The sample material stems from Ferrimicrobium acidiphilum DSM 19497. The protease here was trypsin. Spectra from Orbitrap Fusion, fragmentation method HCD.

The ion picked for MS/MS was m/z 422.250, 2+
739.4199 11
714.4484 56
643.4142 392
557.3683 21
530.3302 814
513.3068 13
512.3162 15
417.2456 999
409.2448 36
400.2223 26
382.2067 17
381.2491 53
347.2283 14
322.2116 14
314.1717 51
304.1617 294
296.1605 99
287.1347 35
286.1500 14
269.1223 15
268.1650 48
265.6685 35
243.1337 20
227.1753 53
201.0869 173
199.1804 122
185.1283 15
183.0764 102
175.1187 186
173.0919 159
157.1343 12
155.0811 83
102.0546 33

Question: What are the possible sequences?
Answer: EALLLQ(deam)R 99%

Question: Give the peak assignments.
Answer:
- y1, 175.1187
- y2, 304.1617
- y3, 417.2456
- y4, 530.3302
- y4(2+), 265.6685
- y5, 643.4142
- y5(2+), 322.2116
- y6, 714.4484
- b2, 201.0869
- b3, 314.1717
- y2-18, 286.1500
- y2-17, 287.1347
- y3-17, 400.2223
- y4-18, 512.3162
- y4-17, 513.3068
- b2-18, 183.0764
- b3-18, 296.1605
- b4-18, 409.2448
- a1, 102.0546
- a2, 173.0919
- internal AL-28, 157.1343
- internal AL, 185.1283
- internal LL-28, 199.1804
- internal LL, 227.1753
- internal LQ(deam), 243.1337